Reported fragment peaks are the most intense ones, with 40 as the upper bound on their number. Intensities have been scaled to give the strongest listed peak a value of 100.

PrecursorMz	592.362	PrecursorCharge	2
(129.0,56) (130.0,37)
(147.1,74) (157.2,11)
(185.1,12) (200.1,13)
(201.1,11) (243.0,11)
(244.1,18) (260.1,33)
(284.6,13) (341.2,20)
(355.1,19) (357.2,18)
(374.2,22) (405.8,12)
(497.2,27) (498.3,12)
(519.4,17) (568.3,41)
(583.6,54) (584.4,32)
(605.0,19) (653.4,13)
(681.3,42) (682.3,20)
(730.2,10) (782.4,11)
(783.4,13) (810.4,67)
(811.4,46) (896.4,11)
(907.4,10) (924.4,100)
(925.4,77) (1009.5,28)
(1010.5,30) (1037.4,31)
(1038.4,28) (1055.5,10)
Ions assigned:
- y1 +K, 147.1
- y2 +L, 260.1
- y3 +N, 374.2
- b4, 497.2
- b5 +A, 568.3
- b5 2+, 284.6
- b6 +L, 681.3
- b7 +E, 810.4
- b7 2+, 405.8
- b8 +N, 924.4
- b9 +L, 1037.4
- b9 2+, 519.4
- y2-NH3, 243.0
- y3-NH3, 357.2
- y9-NH3, 1010.5
- b8-NH3, 907.4
- a1, 129.0
- a3, 341.2
- a6, 653.4
- a7, 782.4
- a8, 896.4
- y9-H2O or a9, 1009.5
- precursor-H2O 2+, 583.6
- b6 13C, 682.3
Best match: RVLQALENLK - 99%
Mods: none | Formula: C52H94N16O15 | Matched intensity: 67% | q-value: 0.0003 | Protein: Small ribosomal subunit protein eS19 (XELAEV_18036222mg, A0A974CHY9) | Location: 102-111 | Observed mass: 1182.709 Da

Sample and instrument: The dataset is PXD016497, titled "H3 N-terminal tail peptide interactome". The sample under study is from Xenopus laevis. Experimental condition: material: egg extract; extract: biotinylated H3.3 N-terminal tail peptide pull-down, streptavidin beads. The protease here was trypsin. MS2 spectra: HCD, acquired on Orbitrap Fusion. The fragment scans are low resolution (about ±0.5 m/z).